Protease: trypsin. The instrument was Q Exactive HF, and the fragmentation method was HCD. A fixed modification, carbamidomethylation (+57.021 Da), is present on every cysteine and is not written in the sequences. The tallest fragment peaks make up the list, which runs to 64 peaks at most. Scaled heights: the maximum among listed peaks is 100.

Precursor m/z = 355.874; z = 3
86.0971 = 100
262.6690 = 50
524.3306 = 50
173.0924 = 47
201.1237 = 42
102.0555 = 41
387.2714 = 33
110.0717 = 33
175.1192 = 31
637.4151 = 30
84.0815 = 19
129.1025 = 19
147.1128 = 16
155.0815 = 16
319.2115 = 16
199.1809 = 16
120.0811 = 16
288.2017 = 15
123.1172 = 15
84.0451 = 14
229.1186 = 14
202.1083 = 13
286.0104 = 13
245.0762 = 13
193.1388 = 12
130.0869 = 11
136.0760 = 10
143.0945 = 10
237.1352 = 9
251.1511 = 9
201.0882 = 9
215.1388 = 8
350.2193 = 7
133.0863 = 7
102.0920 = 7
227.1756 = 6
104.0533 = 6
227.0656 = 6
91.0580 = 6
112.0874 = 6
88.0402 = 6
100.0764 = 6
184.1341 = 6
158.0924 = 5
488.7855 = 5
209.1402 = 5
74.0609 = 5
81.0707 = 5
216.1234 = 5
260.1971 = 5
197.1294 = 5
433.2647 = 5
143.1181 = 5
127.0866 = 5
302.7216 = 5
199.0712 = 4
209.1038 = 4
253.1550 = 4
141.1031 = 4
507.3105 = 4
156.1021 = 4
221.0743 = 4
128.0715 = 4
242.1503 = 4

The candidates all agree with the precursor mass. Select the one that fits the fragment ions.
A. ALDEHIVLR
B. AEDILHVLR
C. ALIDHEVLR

Final answer: B, AEDILHVLR.

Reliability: 99%
Identified fragments:
86.0971	immonium L/I
262.6690	y(4)^2
524.3306	y(4)
173.0924	a(2)
201.1237	int. DI-CO
102.0555	immonium E
387.2714	y(3)
110.0717	immonium H
175.1192	y(1)
637.4151	y(5)
319.2115	y(5)^2
199.1809	int. IL-CO
288.2017	y(2)
84.0451	immonium E-H2O
229.1186	int. DI
245.0762	int. ED
237.1352	int. HV
251.1511	int. LH
201.0882	b(2)
350.2193	int. LHV
227.1756	int. IL
227.0656	int. ED-H2O
112.0874	immonium R-NH3
88.0402	immonium D
158.0924	y(1)-NH3
488.7855	y(8)-H2O^2
209.1402	int. HV-CO
433.2647	y(7)^2